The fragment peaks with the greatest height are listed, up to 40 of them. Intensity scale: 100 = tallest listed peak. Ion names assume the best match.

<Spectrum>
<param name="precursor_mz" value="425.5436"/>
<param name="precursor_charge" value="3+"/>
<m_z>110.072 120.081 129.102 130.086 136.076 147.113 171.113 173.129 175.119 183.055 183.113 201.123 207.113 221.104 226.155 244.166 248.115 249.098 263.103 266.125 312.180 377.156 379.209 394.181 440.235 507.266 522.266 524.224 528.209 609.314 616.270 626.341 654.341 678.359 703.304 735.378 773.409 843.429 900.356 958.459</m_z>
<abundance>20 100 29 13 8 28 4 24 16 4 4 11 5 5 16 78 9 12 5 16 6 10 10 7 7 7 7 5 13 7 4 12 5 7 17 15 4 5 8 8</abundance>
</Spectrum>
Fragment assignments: 147.113 [y1], 244.166 [y2], 379.209 [b3], 507.266 [b4], 654.341 [b5], 129.102 [y1-H2O], 130.086 [y1-NH3], 226.155 [y2-H2O], 626.341 [a5], 263.103 [int FD], 266.125 [int QH], 394.181 [int QHQ], 110.072 [imm H], 120.081 [imm F]
Top hit: IQHQFFDDPK
Est. probability: 99%
Mods: none
Elemental formula: C59H83N15O17
Error: -0.1 ppm
Matched intensity: 61%
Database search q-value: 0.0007
Neutral mass: 1273.609 Da

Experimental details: Species in the dataset: Spodoptera frugiperda and Trichoplusia ni. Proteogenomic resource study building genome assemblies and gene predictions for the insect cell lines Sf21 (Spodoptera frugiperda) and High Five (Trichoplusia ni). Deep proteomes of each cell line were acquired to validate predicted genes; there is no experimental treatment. Conditions of this sample: strain: Sf21; material: cells; extract: tryptic peptides, high pH reversed-phase prefractionated; method: MaxQuant Andromeda peak list, HCD FTMS. Digestion was done with trypsin. Fragment peaks have been charge-reduced to 1+ wherever their charge could be determined.